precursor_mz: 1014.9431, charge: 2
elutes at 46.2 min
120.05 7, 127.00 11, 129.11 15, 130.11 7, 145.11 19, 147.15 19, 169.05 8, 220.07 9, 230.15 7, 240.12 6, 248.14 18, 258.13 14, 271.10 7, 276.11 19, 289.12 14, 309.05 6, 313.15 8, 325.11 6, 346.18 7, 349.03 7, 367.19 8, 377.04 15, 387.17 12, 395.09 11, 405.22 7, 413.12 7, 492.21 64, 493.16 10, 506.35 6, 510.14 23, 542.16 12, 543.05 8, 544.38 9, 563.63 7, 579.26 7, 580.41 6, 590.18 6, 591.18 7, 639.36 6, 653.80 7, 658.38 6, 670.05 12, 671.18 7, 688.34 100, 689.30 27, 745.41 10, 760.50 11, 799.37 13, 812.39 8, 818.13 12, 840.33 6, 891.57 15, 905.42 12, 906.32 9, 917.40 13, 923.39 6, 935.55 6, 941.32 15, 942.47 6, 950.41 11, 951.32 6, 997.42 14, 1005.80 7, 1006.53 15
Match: C(+57.02)SFDSSKEGNTQPVSEEK - 0.99
PTMs: carbamidomethylation on C1
Theoretical neutral mass: 2027.8742 Da
Error: -1.3 ppm
Backbone bonds with an ion: 12 of 17
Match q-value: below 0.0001
Source protein: ATPase family gene 2 protein homolog A (Afg2a, Q3UMC0)
Position in protein: 290-307
Order not fixed by the main ion series: C1-S2, S5-K7, G9-N10, T11-Q12
Assignments:
120.05 7 [F immonium], 127.00 11 [none], 129.11 15 [y1-18], 130.11 7 [none], 145.11 19 [none], 147.15 19 [y1], 169.05 8 [none], 220.07 9 [a2], 230.15 7 [b2-18], 240.12 6 [none], 248.14 18 [b2], 258.13 14 [y2-18], 271.10 7 [none], 276.11 19 [y2], 289.12 14 [none], 309.05 6 [none], 313.15 8 [none], 325.11 6 [none], 346.18 7 [none], 349.03 7 [none], 367.19 8 [a3], 377.04 15 [b3-18], 387.17 12 [y3-18], 395.09 11 [b3], 405.22 7 [y3], 413.12 7 [none], 492.21 64 [y4], 493.16 10 [y4 13C], 506.35 6 [none], 510.14 23 [b4], 542.16 12 [none], 543.05 8 [none], 544.38 9 [none], 563.63 7 [none], 579.26 7 [b5-18], 580.41 6 [none], 590.18 6 [none], 591.18 7 [y5], 639.36 6 [none], 653.80 7 [none], 658.38 6 [none], 670.05 12 [none], 671.18 7 [none], 688.34 100 [y6], 689.30 27 [y6 13C], 745.41 10 [none], 760.50 11 [y14^2 or b14-18^2], 799.37 13 [y7-17], 812.39 8 [b7], 818.13 12 [y15^2], 840.33 6 [none], 891.57 15 [y16^2], 905.42 12 [none], 906.32 9 [none], 917.40 13 [y8], 923.39 6 [b8-18], 935.55 6 [none], 941.32 15 [b8], 942.47 6 [b8 13C], 950.41 11 [none], 951.32 6 [none], 997.42 14 [none], 1005.80 7 [none], 1006.53 15 [none]

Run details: The sample comes from Mus musculus. Conditions of this sample: material: foetal testis; time: embryonic day 16.5; genotype: Spocd1 HA-tagged (Spocd1HA/+); treatment: benzonase; extract: anti-HA immunoprecipitation. The proteins underwent trypsin digestion. Instrument used: Orbitrap Fusion Lumos. Fragmentation used: HCD. Fragment masses are of low resolution, good to about 0.5 m/z.